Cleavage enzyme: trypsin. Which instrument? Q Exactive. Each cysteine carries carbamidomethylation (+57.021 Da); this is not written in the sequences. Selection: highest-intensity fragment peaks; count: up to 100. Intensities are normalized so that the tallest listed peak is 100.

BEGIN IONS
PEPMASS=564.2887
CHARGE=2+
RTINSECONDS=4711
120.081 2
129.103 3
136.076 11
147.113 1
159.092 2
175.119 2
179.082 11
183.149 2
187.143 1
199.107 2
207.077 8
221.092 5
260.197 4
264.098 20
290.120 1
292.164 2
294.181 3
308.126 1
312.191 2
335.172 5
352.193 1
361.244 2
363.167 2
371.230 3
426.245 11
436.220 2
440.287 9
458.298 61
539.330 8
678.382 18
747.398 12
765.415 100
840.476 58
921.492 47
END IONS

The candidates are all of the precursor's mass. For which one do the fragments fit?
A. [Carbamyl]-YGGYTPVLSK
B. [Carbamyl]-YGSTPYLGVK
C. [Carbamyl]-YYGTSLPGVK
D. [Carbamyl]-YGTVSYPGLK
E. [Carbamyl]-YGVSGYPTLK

E
Matched fragment ions of the b and y series: 4 for A, 4 for B, 3 for C, 5 for D and 9 for E.

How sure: 85%
Matched peaks: 129.103 -> y1-H2O+; 136.076 -> immonium Y; 147.113 -> y1+; 179.082 -> a1+; 199.107 -> int PT; 207.077 -> b1+; 221.092 -> int GY; 260.197 -> y2+; 264.098 -> b2+; 294.181 -> int PTL-H2O; 308.126 -> int SGY; 312.191 -> int PTL; 335.172 -> a3+; 361.244 -> y3+; 363.167 -> b3+; 440.287 -> y4-H2O+; 458.298 -> y4+; 678.382 -> y6+; 747.398 -> y7-H2O+; 765.415 -> y7+